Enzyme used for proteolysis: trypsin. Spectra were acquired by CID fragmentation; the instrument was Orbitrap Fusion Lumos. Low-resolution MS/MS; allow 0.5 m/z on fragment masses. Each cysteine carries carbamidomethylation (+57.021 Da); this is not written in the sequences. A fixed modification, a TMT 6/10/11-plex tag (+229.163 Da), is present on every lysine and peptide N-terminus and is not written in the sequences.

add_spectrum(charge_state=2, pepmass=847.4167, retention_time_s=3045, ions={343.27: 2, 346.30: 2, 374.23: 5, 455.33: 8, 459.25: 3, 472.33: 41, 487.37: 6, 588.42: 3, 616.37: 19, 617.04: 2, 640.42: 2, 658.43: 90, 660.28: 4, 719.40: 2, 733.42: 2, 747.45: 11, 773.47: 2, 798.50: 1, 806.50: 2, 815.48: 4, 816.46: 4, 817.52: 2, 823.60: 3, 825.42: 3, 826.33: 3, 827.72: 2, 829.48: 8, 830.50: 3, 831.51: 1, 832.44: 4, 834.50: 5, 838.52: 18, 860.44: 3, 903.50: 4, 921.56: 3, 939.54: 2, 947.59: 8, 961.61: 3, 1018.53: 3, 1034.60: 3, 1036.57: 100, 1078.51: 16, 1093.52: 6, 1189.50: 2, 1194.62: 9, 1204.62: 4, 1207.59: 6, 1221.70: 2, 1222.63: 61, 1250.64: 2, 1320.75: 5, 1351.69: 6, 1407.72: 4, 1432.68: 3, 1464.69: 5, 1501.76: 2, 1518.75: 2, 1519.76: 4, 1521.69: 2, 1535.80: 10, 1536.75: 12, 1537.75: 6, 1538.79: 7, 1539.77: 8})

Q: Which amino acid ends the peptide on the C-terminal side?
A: Arginine (R).

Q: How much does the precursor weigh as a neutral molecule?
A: 1692.819 Da; that is (m/z − 1.00728) times 2.

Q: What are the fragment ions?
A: 346.30 = a2, 374.23 = b2, 455.33 = y4-NH3, 472.33 = y4, 487.37 = b3, 588.42 = a4, 616.37 = b4, 640.42 = y6-H2O, 658.43 = y6, 719.40 = a5, 747.45 = b5, 773.47 = y7, 806.50 = a6, 834.50 = b6, 838.52 = precursor-H2O++, 860.44 = y8, 903.50 = b7-H2O, 921.56 = b7, 947.59 = y9, 1018.53 = b8-H2O, 1036.57 = b8, 1078.51 = y10, 1093.52 = b9, 1189.50 = y11-H2O, 1194.62 = a10, 1204.62 = b10-H2O, 1207.59 = y11, 1222.63 = b10, 1320.75 = y12, 1407.72 = y13, 1432.68 = b12, 1501.76 = b13-H2O, 1519.76 = b13

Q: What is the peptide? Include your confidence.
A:
#1 GSLEMSSDGEPLSR	99%

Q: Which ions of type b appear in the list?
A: b2, b3, b4, b5, b6, b7, b8, b9, b10, b12 and b13.

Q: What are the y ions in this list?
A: y4, y6, y7, y8, y9, y10, y11, y12 and y13.

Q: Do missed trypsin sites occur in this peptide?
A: No, none.

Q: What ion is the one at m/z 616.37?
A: The peak at m/z 616.37 comes from b4, that is, the first 4 residues (GSLE), charge 1+.